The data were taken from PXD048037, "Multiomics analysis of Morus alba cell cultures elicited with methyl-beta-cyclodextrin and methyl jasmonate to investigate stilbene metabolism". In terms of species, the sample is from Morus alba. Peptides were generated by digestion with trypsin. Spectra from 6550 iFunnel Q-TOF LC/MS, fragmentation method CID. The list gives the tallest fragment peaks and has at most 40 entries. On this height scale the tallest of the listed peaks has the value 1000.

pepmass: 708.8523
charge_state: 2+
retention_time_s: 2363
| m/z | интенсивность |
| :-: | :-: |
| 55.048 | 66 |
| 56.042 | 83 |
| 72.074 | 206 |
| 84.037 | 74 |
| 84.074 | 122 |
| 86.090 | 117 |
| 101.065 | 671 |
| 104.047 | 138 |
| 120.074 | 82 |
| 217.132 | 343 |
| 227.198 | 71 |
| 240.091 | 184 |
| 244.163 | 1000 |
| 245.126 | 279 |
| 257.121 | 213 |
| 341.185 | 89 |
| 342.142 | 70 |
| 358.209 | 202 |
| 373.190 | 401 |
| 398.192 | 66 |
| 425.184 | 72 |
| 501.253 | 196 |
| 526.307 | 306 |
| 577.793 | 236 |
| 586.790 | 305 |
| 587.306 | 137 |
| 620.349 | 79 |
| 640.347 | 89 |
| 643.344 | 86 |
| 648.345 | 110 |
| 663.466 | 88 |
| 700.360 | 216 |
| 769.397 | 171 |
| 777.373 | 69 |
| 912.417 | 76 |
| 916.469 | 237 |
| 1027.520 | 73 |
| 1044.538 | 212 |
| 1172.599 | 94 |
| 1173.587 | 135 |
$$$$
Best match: MLQQFENPANPK
Match probability: 0.99
Formula: C62H97N17O19S
Calculated monoisotopic mass: 1415.6867 Da
Error: +2.3 ppm
Matched intensity: 49%
Bonds covered: 9 of 11
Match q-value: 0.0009
Neutral mass: 1415.690 Da
Peptide ends: one end was not made by the enzyme
Peak identities: 244.163 -> y2+ | 373.190 -> b3+ | 526.307 -> y5+ | 586.790 -> y10++ | 916.469 -> y8+ | 577.793 -> y10-H2O++ | 1044.538 -> y9+ | 358.209 -> y3+ | 501.253 -> b4+ | 769.397 -> y7+ | 1172.599 -> y10+ | 640.347 -> y6+ | 341.185 -> y3-NH3+ | 643.344 -> y11++ | 777.373 -> b6+